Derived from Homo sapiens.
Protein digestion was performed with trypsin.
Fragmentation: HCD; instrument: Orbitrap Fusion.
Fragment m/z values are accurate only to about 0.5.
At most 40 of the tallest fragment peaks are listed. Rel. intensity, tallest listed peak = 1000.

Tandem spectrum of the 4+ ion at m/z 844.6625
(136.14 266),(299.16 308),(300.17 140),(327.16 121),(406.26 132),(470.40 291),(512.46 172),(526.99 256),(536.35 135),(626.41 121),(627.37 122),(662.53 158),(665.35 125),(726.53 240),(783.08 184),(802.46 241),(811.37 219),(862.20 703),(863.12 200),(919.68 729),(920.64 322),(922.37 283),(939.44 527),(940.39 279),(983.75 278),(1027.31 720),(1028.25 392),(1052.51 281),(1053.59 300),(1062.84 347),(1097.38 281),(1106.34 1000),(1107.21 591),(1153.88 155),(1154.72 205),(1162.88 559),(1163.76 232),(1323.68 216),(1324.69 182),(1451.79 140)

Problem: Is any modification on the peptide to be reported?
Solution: No modification to report.

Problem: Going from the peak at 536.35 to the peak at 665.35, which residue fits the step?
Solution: Observed difference: 129.00. Matching residue: glutamate (E). Residue mass: 129.04.

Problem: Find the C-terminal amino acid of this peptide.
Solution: K (lysine).

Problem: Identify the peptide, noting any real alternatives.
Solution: YYGQNGQQILSASQDGTLQSFSTVHEKFNK
Reliability: 0.99

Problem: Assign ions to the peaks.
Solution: 1106.34 [y20(2+)] | 919.68 [y16(2+)] | 1027.31 [y18(2+) or b19(2+)] | 862.20 [y15(2+)] | 1162.88 [y21(2+)] | 939.44 [b8] | 1062.84 [y19(2+)] | 299.16 [a2] | 1053.59 [y19-18(2+)] | 470.40 [b8(2+)] | 922.37 [b8-17] | 1052.51 [b9] | 940.39 [b8 M+1] | 983.75 [y17(2+)] | 136.14 [Imm-Y] | 526.99 [b9(2+)] | 802.46 [y6] | 726.53 [y12(2+)] | 811.37 [b7] | 1323.68 [y11 or b12] | 783.08 [y13(2+)] | 662.53 [y11(2+) or b12(2+)] | 1451.79 [y12] | 536.35 [y4] | 406.26 [b7(2+)] | 665.35 [y5] | 626.41 [b5] | 327.16 [b2]

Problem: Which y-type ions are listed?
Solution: y4, y5, y6, y12, y13, y15, y16, y17, y19, y20 and y21.

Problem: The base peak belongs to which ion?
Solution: mz=1106.34; ion=y20(2+); description=the last 20 residues (SASQDGTLQSFSTVHEKFNK), charge 2+

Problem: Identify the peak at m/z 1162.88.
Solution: The ion y21(2+) accounts for m/z 1162.88: the last 21 residues (LSASQDGTLQSFSTVHEKFNK), charge 2+.

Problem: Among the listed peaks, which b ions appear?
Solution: b2, b5, b7, b8 and b9.